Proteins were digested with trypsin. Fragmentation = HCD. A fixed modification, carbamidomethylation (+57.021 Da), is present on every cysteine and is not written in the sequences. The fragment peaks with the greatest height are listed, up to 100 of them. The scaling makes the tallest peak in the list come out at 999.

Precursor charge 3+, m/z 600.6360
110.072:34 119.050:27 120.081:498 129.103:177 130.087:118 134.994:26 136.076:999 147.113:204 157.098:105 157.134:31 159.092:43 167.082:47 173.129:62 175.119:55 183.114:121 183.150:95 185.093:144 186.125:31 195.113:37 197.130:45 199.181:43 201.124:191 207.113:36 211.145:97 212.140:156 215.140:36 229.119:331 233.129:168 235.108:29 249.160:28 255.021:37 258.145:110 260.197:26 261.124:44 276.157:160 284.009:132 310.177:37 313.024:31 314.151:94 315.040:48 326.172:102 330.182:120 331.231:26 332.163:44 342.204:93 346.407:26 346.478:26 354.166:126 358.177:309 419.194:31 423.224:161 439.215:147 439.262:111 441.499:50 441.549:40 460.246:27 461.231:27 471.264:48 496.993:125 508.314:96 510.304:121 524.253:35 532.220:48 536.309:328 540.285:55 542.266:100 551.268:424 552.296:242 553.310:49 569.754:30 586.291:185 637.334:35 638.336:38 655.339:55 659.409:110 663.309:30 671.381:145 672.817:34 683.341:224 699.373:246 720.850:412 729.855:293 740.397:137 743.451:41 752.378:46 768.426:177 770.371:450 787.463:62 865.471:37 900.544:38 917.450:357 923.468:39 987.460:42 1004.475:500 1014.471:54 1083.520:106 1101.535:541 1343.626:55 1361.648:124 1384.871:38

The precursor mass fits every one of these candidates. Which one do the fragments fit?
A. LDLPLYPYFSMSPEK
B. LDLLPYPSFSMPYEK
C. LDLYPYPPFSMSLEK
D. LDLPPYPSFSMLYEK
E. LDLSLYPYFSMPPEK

D, LDLPPYPSFSMLYEK. Matched fragment ions of the b and y series: 8 for A, 6 for B, 5 for C, 17 for D and 5 for E.

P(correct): 99%
Annotation:
| m/z | ion |
|---|---|
| 147.113 | y1 |
| 276.157 | y2 |
| 439.215 | y3 |
| 552.296 | y4 |
| 683.341 | y5 |
| 770.371 | y6 |
| 917.450 | y7 |
| 1004.475 | y8 |
| 1101.535 | y9 |
| 551.268 | y9++ |
| 1361.648 | y11 |
| 729.855 | y12++ |
| 229.119 | b2 |
| 342.204 | b3 |
| 439.262 | b4 |
| 536.309 | b5 |
| 699.373 | b6 |
| 129.103 | y1-H2O |
| 130.087 | y1-NH3 |
| 258.145 | y2-H2O |
| 752.378 | y6-H2O |
| 987.460 | y8-NH3 |
| 1083.520 | y9-H2O |
| 542.266 | y9-H2O++ |
| 1343.626 | y11-H2O |
| 672.817 | y11-NH3++ |
| 720.850 | y12-H2O++ |
| 201.124 | a2 |
| 508.314 | a5 |
| 671.381 | a6 |
| 157.098 | internal-PS-CO |
| 167.082 | internal-PS-H2O |
| 183.150 | internal-LP-CO |
| 185.093 | internal-PS |
| 195.113 | internal-PP |
| 207.113 | internal-SF-CO |
| 211.145 | internal-LP |
| 233.129 | internal-PY-CO |
| 235.108 | internal-SF |
| 261.124 | internal-PY |
| 314.151 | internal-PSF-H2O |
| 326.172 | internal-DLP |
| 332.163 | internal-PSF |
| 358.177 | internal-PPY |
| 419.194 | internal-PSFS |
| 423.224 | internal-DLPP |
| 471.264 | internal-LPPY |
| 120.081 | immonium F |
| 136.076 | immonium Y |